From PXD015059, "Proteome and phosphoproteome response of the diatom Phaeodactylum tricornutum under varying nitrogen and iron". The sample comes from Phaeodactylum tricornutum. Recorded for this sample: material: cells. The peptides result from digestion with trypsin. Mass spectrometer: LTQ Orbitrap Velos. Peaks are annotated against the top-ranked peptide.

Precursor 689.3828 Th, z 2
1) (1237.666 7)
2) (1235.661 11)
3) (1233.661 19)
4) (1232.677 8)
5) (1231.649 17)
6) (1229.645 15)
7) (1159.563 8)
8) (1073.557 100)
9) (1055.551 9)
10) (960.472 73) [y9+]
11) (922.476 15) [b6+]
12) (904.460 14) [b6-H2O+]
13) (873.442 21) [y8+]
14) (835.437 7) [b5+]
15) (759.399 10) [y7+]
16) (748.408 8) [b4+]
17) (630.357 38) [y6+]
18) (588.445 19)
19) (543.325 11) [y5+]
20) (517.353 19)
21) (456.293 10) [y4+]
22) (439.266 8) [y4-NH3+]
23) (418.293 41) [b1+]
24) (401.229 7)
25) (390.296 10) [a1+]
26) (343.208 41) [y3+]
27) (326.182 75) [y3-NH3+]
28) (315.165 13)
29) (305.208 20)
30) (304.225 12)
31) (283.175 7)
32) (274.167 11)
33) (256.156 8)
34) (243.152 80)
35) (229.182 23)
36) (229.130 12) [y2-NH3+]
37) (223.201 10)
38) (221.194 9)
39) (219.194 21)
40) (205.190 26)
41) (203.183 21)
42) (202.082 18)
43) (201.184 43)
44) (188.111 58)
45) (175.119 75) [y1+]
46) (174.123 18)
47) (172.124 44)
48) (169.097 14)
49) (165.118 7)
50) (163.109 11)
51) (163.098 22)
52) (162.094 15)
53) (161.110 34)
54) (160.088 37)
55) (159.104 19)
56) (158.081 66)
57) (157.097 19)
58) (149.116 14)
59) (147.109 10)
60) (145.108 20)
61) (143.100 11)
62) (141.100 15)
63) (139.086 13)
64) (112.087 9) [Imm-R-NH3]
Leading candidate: [iTRAQ8plex]-LSNESSLPAR
Probability correct: 99%
Alternative assignments: none
Elemental formula: C51[13C]7H100N17[15N]O20 | Calculated mass: 1376.7566 Da | Bonds covered: 8 of 9 | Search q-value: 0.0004 | Source protein: MI domain-containing protein (PHATRDRAFT_47943, B7G5G1) | Protein positions: 822-831 | Protein's organism: Phaeodactylum tricornutum | Stretches of unproven order: P8-A9